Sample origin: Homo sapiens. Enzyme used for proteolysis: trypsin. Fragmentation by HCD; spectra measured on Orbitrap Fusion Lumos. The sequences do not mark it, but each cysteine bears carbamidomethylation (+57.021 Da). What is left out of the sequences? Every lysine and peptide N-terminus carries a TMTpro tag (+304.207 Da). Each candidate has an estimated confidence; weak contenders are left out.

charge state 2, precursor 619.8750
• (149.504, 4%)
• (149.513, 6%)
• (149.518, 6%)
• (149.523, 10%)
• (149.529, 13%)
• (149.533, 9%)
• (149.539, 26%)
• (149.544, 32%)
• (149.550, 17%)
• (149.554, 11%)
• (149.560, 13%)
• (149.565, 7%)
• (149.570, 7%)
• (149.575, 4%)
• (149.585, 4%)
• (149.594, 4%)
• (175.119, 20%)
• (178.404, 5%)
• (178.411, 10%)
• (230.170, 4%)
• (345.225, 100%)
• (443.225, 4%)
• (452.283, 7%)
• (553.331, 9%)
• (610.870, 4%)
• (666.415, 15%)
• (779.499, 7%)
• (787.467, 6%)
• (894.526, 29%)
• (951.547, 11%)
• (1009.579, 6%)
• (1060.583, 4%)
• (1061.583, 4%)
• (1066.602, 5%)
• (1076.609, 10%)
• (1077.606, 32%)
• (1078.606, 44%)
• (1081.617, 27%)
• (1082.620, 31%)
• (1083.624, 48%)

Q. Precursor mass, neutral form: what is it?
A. Mass (neutral) 1237.735 Da, computed as (m/z − 1.00728) × 2.

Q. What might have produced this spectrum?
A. FTLIDGIR
Confidence: 99%

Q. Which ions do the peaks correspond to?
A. 175.119 -> y1, 345.225 -> y3, 787.467 -> y7, 452.283 -> b1, 553.331 -> b2, 666.415 -> b3, 779.499 -> b4, 894.526 -> b5, 951.547 -> b6, 443.225 -> y4-NH3, 610.870 -> prec-H2O^2

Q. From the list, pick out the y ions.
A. y1, y3 and y7.

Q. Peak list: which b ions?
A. b1, b2, b3, b4, b5 and b6.

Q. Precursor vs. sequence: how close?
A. Against the calculated m/z of 619.8750, the error is -0.1 ppm.